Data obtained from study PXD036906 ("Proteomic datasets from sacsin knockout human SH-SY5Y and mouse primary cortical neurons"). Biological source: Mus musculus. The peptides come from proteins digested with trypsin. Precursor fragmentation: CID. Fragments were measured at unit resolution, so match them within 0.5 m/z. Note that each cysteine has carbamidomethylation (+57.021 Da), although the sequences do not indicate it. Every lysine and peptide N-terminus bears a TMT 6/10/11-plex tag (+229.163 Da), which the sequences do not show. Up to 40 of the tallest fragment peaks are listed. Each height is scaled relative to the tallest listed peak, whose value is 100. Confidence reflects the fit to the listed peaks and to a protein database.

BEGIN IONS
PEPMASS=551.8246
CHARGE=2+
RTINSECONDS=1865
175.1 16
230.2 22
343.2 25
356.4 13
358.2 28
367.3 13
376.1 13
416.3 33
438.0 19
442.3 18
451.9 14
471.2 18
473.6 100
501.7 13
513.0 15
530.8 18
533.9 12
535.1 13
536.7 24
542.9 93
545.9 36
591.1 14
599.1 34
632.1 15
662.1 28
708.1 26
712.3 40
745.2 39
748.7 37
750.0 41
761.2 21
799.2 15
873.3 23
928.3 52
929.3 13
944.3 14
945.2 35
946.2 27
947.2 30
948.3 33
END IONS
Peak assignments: 175.1 y1; 358.2 b1; 471.2 b2; 542.9 precursor-H2O 2+; 599.1 b3; 632.1 y5; 712.3 b4; 745.2 y6; 799.2 b5; 928.3 b6; 929.3 b6 M+1
Sequences that fit:
1) QLQLSER (95%)
PTMs: only the fixed ones
Calculated monoisotopic mass: 1101.6345 Da
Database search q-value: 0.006
Organism: Mus musculus